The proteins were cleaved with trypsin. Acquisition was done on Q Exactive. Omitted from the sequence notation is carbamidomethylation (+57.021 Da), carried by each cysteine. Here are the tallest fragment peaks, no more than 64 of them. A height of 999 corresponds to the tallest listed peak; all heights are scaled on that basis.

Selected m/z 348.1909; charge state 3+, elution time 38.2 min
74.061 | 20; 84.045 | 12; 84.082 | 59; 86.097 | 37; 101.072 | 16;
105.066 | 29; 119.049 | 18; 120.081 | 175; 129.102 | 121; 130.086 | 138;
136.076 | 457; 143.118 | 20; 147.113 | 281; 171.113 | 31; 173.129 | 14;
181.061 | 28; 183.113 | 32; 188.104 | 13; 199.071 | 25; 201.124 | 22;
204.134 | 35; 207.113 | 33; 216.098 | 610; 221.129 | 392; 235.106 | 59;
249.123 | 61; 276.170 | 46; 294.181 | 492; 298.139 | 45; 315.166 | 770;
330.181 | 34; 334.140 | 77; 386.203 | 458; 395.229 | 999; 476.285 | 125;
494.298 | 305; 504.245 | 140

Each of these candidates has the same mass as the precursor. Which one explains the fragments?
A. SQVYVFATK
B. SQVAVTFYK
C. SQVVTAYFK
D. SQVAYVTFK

Selected: D, SQVAYVTFK. b and y ions that find a matching peak: 4 for A, 5 for B, 5 for C and 8 for D.

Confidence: 99%
Explained peaks:
74.061,y1++
84.045,imm(Q-NH3)
84.082,imm(K-NH3)
101.072,imm(Q)
120.081,imm(F)
129.102,y1-H2O
130.086,y1-NH3
136.076,imm(Y)
143.118,internal-VA-CO
147.113,y1
171.113,internal-VA
173.129,internal-VT-CO
183.113,internal-VT-H2O
188.104,a2
199.071,b2-NH3
201.124,internal-VT
207.113,internal-AY-CO
216.098,b2
221.129,internal-TF-CO
235.106,internal-AY
249.123,internal-TF
276.170,y2-H2O
294.181,y2
298.139,b3-NH3
315.166,b3
386.203,b4
395.229,y3
476.285,y4-H2O
494.298,y4